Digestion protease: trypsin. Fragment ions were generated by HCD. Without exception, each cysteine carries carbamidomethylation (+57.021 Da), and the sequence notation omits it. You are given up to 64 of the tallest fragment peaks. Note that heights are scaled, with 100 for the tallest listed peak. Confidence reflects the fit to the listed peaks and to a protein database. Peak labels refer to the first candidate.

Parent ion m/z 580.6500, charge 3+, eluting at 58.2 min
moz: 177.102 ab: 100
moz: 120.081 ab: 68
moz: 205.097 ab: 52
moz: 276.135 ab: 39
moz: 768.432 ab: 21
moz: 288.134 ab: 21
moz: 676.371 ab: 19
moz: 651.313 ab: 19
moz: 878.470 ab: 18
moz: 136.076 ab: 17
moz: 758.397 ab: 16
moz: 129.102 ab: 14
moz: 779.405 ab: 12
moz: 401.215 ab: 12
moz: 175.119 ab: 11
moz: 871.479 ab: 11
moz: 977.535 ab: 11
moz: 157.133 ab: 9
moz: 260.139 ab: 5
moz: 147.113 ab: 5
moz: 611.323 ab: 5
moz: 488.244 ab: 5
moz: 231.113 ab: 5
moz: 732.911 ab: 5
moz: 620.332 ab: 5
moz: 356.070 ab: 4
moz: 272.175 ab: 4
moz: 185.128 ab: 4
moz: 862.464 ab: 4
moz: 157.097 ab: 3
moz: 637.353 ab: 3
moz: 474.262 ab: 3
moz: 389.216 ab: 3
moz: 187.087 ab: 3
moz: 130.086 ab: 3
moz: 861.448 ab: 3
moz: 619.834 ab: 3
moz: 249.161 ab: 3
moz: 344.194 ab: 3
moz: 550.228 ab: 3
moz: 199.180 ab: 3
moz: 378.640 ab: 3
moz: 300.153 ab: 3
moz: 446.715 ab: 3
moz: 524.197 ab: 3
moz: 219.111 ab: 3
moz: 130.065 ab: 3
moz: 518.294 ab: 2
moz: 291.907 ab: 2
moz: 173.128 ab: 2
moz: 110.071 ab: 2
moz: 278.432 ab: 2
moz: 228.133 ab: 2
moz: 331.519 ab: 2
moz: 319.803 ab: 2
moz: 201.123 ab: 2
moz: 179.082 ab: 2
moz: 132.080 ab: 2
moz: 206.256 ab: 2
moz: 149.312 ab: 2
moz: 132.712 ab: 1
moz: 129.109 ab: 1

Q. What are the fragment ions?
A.
mz,ion
175.119,y1 +R
401.215,y3 +PE
488.244,y4 +S
651.313,y5 +Y
779.405,y6 +K
878.470,y7 +V
977.535,y8 +V
619.834,y10^2+ +NF
676.371,y11^2+ +L
732.911,y12^2+ +L
768.432,y13^2+ +A
205.097,b2 +GF
276.135,b3 +A
389.216,b4 +L
861.448,y7-NH3
611.323,y10-NH3^2+
187.087,b2-H2O
177.102,a2
157.133,int(AL-CO)
185.128,int(AL)
219.111,int(FA)
228.133,int(LN)
120.081,immonium F
136.076,immonium Y
620.332,y10^2+ M+1

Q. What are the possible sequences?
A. GFALLNFVVKYSPER (0.90)

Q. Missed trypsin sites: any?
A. 1 in total, after K10.

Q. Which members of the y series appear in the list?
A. y1, y3, y4, y5, y6, y7, y8, y10, y11, y12 and y13.

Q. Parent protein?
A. Procollagen-lysine,2-oxoglutarate 5-dioxygenase 2 (PLOD2, O00469), residues 645 to 659.